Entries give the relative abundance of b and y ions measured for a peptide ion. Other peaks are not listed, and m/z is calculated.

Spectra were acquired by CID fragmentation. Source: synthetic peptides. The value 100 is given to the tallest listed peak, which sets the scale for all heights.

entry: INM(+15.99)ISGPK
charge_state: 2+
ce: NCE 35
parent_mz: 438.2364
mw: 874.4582
mz_array: [147.113,228.134,244.166,301.187,324.673,375.170,381.694,388.219,488.254,501.303,575.286,632.307,648.339,729.360,762.381]
intensity_array: [1,27,3,21,11,19,44,31,7,38,4,1,100,2,66]
label: ["y1","b2","y2","y3","y6++","b3","y7++","y4","b4","y5","b5","b6","y6","b7","y7"]

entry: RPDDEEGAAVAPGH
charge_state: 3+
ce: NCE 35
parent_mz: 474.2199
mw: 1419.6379
mz_array: [156.077,213.098,240.632,254.161,276.150,310.151,340.180,369.188,371.654,381.188,400.164,435.683,480.257,484.215,520.736,551.294,556.254,584.249,613.258,622.331,679.352,742.300,799.322,870.359,941.396]
intensity_array: [8,5,10,1,15,58,3,1,2,100,4,51,18,1,100,26,37,1,1,1,2,5,4,16,20]
label: ["y1","y2","y5++","b2","y6++","y3","y8++","b3","b6++","y4","b7++","b8++","y5","b4","b10++","y6","b11++","y12++","b5","y7","y8","b6","b7","b8","b9"]

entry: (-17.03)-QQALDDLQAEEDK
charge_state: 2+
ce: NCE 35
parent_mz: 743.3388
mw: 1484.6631
mz_array: [240.098,262.140,311.135,391.182,424.219,474.219,520.225,531.733,539.246,588.275,591.262,623.794,654.273,687.823,719.321,767.357,832.405,895.416,947.432,966.453,1062.459,1095.495,1175.543,1224.538,1246.580,1339.565]
intensity_array: [9,8,33,27,29,1,36,1,21,12,79,25,47,3,100,56,18,19,39,48,74,33,11,12,3,5]
label: ["b2","y2","b3","y3","b4","y8++","y4","y9++","b5","y10++","y5","y11++","b6","y12++","y6","b7","y7","b8","y8","b9","y9","b10","y10","b11","y11","b12"]

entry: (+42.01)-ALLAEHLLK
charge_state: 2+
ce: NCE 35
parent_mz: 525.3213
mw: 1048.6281
mz_array: [227.139,260.197,340.223,355.713,373.281,411.260,412.255,468.797,510.340,540.303,639.382,677.362,710.420,790.446,823.504,903.530,936.588]
intensity_array: [33,7,27,2,8,10,44,41,16,1,34,10,100,18,31,24,2]
label: ["b2","y2","b3","y6++","y3","b4","y7++","y8++","y4","b5","y5","b6","y6","b7","y7","b8","y8"]

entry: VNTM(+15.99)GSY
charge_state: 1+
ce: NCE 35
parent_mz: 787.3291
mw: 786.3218
mz_array: [315.166,326.135,462.202,473.170,519.223,574.218,606.255,688.261]
intensity_array: [6,1,33,15,26,100,63,17]
label: ["b3","y3","b4","y4","b5","y5","b6","y6"]

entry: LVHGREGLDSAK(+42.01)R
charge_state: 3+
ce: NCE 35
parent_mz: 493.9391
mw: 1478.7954
mz_array: [213.160,350.219,431.748,503.294,565.799,618.321,634.329,683.863]
intensity_array: [8,17,8,17,92,8,100,8]
label: ["b2","b3","b8++","y4","y10++","y5","y11++","y12++"]

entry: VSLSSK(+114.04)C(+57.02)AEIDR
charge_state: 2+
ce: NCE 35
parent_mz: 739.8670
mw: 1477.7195
mz_array: [290.146,300.192,382.174,387.224,403.230,438.716,474.256,503.243,532.273,538.756,546.759,590.275,595.298,603.310,646.817,652.811,690.333,716.394,763.340,876.424,947.461,1005.478,1076.504,1092.510,1179.542,1189.588,1292.626,1304.615,1379.658]
intensity_array: [26,3,2,5,36,1,4,12,33,5,18,74,5,34,100,5,56,30,80,10,16,32,20,44,38,22,2,18,1]
label: ["y2","b3","y6++","b4","y3","b7++","b5","y7++","y4","b9++","y8++","y9++","b10++","y5","y10++","b11++","y11++","b6","y6","b7","b8","y7","b9","y8","y9","b10","y10","b11","y11"]

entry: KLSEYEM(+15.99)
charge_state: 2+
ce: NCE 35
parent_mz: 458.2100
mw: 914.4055
mz_array: [166.053,242.186,295.096,311.166,329.218,375.687,587.202,621.324,674.234,750.367,787.318]
intensity_array: [48,31,25,2,23,1,13,47,39,100,1]
label: ["y1","b2","y2","b5++","b3","b6++","y4","b5","y5","b6","y6"]

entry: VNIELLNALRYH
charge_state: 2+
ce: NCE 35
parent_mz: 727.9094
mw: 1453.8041
mz_array: [214.119,319.140,327.203,456.245,475.241,500.290,564.812,569.329,588.325,621.354,650.375,659.362,682.413,773.405,796.456,867.493,886.489,980.578,999.573,1128.616,1136.679,1241.700,1299.742]
intensity_array: [4,32,16,23,68,4,10,43,36,67,3,25,15,53,9,24,44,40,28,44,100,19,48]
label: ["b2","y2","b3","b4","y3","y8++","y9++","b5","y4","y10++","b11++","y5","b6","y6","b7","b8","y7","b9","y8","y9","b10","y10","b11"]

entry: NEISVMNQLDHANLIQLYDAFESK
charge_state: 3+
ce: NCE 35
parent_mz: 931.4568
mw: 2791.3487
mz_array: [348.664,357.177,363.187,444.209,486.737,510.256,543.277,550.767,581.293,607.309,641.298,663.851,674.318,676.817,696.320,720.872,733.838,756.391,788.361,790.380,824.920,846.922,859.383,882.434,910.952,916.419,938.976,967.494,972.467,1003.005,1029.503,1049.025,1060.026,1100.526,1106.539,1125.547,1142.057,1144.530,1175.081,1213.610,1215.592,1218.597,1275.139,1280.113,1281.589,1323.629,1326.694,1339.660,1352.626,1440.737,1466.669,1511.774,1579.753,1692.837]
intensity_array: [2,10,4,7,1,7,2,2,11,9,6,9,8,6,22,4,33,7,16,100,28,49,81,14,40,19,4,60,32,9,8,21,13,83,16,31,19,10,7,39,26,58,32,36,3,11,9,2,7,2,8,2,4,4]
label: ["y6++","b3","y3","b4","y8++","y4","b5","y9++","y5","y10++","b11++","y11++","b6","b12++","y6","y12++","b13++","y13++","b7","b14++","y14++","b15++","y7","y15++","b16++","b8","y16++","b17++","y8","y17++","b9","b18++","y18++","y9","b19++","y19++","b20++","b10","y20++","y10","b21++","y21++","y22++","b22++","b11","b23++","y11","y23++","b12","y12","b13","y13","b14","b15"]

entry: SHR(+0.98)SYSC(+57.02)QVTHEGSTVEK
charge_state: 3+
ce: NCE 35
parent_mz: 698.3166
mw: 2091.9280
mz_array: [225.098,276.155,382.183,440.174,443.717,469.215,494.241,504.204,543.775,553.738,563.304,604.262,607.804,620.325,632.279,672.791,687.820,719.311,731.336,737.312,749.368,765.823,809.339,812.867,856.383,859.863,879.341,886.427,909.397,934.926,973.919,987.474,1007.400,1086.543,1106.468,1207.516]
intensity_array: [16,1,3,1,2,2,3,2,5,2,1,2,1,21,2,6,11,1,11,3,5,3,1,10,100,2,2,8,3,45,4,9,2,1,1,1]
label: ["b2","y2","b3","b7++","y8++","b4","y9++","b8++","y10++","b9++","y5","b10++","y11++","y6","b5","b11++","y12++","b6","y13++","b12++","y7","b13++","b14++","y14++","y15++","b15++","b7","y8","b16++","y16++","b17++","y9","b8","y10","b9","b10"]

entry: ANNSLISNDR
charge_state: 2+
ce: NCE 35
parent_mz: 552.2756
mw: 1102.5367
mz_array: [175.119,186.087,290.146,300.130,387.162,404.189,459.736,491.221,500.246,516.757,604.305,613.330,700.362,717.389,804.421,814.405,918.464,929.432]
intensity_array: [2,6,5,4,11,15,7,100,31,4,93,22,4,30,16,2,16,3]
label: ["y1","b2","y2","b3","b4","y3","y8++","y4","b5","y9++","y5","b6","b7","y6","y7","b8","y8","b9"]